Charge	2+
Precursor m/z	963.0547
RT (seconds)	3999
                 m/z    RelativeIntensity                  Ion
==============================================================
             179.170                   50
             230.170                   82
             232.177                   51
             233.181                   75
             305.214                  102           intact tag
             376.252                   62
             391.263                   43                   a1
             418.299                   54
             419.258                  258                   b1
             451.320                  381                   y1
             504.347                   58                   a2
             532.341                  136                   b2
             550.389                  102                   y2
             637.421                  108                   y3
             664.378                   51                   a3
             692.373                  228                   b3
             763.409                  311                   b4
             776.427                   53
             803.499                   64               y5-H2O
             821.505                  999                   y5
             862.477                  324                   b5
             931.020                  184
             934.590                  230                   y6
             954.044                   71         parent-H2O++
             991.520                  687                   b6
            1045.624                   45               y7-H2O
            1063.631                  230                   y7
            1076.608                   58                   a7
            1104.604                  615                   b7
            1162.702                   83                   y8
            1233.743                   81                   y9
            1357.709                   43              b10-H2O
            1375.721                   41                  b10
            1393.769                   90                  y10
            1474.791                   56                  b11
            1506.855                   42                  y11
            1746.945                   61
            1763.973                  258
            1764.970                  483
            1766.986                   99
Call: [TMTpro]-NLC[Carbamidomethyl]AVELPSSVK[TMTpro]
Estimated probability: 99%
Molecular formula: C72[13C]14H147N17[15N]4O25S; Monoisotopic mass: 1924.0949 Da; Mass error: -0.0 ppm; Bonds covered: 10 of 11; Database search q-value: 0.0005; Neutral mass: 1924.095 Da

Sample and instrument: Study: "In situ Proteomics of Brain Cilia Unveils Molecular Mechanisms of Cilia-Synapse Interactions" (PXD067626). Organism: Mus musculus. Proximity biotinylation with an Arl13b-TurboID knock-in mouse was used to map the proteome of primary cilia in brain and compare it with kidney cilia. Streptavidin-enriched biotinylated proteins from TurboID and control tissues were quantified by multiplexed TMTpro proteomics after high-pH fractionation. Conditions of this sample: extract: streptavidin-enriched biotinylated proteins; fraction: fraction 8. Protease for the digest: trypsin. Fragmented using HCD.